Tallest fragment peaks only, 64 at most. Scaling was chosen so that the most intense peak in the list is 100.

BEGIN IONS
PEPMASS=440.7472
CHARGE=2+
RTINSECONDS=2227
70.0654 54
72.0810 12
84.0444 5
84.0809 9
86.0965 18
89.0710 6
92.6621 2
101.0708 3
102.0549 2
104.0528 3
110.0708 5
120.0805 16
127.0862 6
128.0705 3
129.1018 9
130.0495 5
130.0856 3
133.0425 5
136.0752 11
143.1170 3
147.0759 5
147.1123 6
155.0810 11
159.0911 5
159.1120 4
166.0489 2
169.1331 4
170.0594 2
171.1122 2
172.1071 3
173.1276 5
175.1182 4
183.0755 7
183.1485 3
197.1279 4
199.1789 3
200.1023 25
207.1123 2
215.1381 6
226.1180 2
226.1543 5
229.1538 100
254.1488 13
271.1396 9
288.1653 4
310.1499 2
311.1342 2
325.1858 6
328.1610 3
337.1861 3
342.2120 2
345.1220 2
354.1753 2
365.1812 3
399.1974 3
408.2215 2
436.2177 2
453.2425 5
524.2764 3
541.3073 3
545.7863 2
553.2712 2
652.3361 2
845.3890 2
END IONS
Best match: AQAQPGVPL - 95%
Mods: none | Chemical formula: C39H65N11O12 | Calculated monoisotopic mass: 879.4814 Da | Precursor error: -1.8 ppm | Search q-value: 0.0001 | Protein match: Mucin-5B (MUC5B, Q9HC84)
Fragment assignments: 229.1538 y2 | 70.0654 immonium P | 200.1023 b2 | 86.0965 immonium L/I | 254.1488 internal PGV | 72.0810 immonium V | 155.0810 internal PG | 271.1396 b3 | 183.0755 b2-NH3 | 127.0862 internal PG-CO | 84.0444 immonium Q-NH3 | 197.1279 internal VP | 169.1331 internal VP-CO | 399.1974 b4 | 101.0708 immonium Q | 172.1071 a2 | 328.1610 internal QAQ | 652.3361 b7 | 226.1180 internal QP | 553.2712 b6 | 354.1753 internal AQPG

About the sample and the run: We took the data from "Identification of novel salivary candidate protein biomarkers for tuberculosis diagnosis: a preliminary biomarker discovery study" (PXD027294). The origin of the sample is Homo sapiens. Sample conditions: material: saliva. Protease used: trypsin. The peptide ions were fragmented by HCD; the mass spectrometer was Q Exactive.